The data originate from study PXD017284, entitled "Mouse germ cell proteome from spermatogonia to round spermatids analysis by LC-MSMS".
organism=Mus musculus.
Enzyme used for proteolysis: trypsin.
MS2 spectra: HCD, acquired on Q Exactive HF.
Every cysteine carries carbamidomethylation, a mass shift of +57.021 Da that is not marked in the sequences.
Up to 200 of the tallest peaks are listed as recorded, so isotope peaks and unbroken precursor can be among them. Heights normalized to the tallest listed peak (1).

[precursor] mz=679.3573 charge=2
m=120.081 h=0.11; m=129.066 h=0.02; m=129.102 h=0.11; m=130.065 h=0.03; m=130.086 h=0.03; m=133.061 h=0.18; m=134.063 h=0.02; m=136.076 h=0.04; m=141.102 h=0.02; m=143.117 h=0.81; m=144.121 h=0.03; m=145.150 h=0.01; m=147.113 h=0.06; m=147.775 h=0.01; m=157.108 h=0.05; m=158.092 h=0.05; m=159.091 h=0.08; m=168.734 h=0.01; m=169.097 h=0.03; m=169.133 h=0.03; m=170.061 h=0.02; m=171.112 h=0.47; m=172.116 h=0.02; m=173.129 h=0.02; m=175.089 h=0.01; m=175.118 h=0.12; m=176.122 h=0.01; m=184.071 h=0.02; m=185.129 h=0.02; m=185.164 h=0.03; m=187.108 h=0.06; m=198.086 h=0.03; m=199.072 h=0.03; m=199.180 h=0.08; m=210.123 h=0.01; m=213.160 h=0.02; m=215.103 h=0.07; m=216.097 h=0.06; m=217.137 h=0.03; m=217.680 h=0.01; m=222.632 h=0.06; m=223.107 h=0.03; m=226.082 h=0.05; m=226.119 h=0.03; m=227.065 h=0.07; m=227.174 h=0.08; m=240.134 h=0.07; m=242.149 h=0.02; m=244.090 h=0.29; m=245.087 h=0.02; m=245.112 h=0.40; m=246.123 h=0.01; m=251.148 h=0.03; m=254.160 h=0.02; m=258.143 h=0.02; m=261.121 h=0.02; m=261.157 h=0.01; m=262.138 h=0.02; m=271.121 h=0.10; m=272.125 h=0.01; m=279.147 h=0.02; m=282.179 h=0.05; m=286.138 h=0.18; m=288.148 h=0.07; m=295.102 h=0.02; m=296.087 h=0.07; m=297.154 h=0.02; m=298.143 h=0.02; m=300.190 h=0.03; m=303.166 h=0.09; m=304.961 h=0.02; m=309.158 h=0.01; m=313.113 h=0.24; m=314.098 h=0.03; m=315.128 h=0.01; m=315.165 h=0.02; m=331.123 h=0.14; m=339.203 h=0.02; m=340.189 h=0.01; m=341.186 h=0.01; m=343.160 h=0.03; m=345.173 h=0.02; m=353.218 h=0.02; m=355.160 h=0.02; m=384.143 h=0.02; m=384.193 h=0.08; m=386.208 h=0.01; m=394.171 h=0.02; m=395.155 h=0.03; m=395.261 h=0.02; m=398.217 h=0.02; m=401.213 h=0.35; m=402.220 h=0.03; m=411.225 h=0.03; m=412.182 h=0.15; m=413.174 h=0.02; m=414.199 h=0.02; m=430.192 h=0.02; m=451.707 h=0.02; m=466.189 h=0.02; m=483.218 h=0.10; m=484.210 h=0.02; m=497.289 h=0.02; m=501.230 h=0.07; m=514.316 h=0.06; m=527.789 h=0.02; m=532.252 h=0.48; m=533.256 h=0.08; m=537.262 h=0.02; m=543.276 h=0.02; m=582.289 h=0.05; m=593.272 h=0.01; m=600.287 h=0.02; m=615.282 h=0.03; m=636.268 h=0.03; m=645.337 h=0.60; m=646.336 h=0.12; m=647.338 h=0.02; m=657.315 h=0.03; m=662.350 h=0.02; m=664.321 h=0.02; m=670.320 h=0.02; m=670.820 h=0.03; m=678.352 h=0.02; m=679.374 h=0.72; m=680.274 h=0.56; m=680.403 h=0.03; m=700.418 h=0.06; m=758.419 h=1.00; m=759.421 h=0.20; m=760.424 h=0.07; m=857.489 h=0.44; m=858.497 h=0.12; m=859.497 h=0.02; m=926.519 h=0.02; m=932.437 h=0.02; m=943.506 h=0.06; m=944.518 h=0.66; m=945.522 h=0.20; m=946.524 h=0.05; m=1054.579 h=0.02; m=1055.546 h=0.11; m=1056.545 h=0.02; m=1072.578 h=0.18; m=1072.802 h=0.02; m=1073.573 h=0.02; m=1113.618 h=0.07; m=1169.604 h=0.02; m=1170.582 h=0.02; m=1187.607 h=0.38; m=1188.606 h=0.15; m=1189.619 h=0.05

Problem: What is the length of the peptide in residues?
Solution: Number of residues: 12.

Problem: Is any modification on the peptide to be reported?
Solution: None.

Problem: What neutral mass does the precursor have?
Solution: 1356.700 Da, the result of (m/z minus 1.00728) times 2.

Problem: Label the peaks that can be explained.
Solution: 245.11 is y2, 401.21 is y3, 532.25 is y4, 645.34 is y5, 758.42 is y6, 857.49 is y7, 944.52 is y8, 1072.58 is y9, 1187.61 is y10, 171.11 is b2, 286.14 is b3, 414.20 is b4, 501.23 is b5, 926.52 is y8-H2O, 1055.55 is y9-NH3, 527.79 is y9-H2O²⁺, 1169.60 is y10-H2O, 1170.58 is y10-NH3, 483.22 is b5-H2O, 582.29 is b6-H2O, 143.12 is a2, 258.14 is a3, 169.10 is internal SV-H2O, 185.16 is internal VL-CO, 187.11 is internal SV, 198.09 is internal QS-H2O, 199.18 is internal LL-CO, 213.16 is internal VL, 215.10 is internal VD, 216.10 is internal QS, 227.17 is internal LL, 244.09 is internal DQ, 254.16 is internal RP, 282.18 is internal SVL-H2O, 288.15 is internal MR, 297.15 is internal QSV-H2O, 300.19 is internal SVL, 313.11 is internal DQS-H2O, 315.17 is internal QSV, 331.12 is internal DQS, 343.16 is internal VDQ, 430.19 is internal VDQS, 514.32 is internal LLMR, 144.12 is a2 13C, 172.12 is b2 13C, 402.22 is y3 13C, 533.26 is y4 13C, 646.34 is y5 13C, 647.34 is y5 13C2, 759.42 is y6 13C, 760.42 is y6 13C2, 858.50 is y7 13C, 859.50 is y7 13C2, 945.52 is y8 13C, 946.52 is y8 13C2, 1056.55 is y9-NH3 13C, 1073.57 is y9 13C, 1188.61 is y10 13C, 1189.62 is y10 13C2

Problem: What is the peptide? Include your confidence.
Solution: AVDQSVLLMRPE (confident)

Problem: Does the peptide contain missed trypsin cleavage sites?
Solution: No, none.